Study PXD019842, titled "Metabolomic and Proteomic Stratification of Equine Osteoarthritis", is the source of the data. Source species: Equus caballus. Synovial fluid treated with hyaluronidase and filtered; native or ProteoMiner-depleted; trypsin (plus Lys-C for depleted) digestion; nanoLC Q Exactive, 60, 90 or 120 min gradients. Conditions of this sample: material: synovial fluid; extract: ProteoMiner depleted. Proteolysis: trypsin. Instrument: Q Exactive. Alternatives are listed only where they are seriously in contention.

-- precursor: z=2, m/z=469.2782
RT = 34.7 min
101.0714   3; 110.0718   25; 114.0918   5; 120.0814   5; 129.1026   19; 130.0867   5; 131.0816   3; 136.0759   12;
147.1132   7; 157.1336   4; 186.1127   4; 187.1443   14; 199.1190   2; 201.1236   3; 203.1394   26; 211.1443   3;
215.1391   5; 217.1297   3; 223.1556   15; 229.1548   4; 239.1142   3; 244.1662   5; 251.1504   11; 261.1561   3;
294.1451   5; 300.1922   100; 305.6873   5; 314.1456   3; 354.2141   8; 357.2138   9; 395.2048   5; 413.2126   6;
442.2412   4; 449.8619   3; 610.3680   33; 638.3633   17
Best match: LSVKFTSR
How sure: very weak
Alternatives: ISSLHGVPK (very weak)
Measured neutral mass: 936.542 Da
Peak assignments (first sequence): y5 = 638.3633; b2 = 201.1236; b3 = 300.1922; Imm-F = 120.0814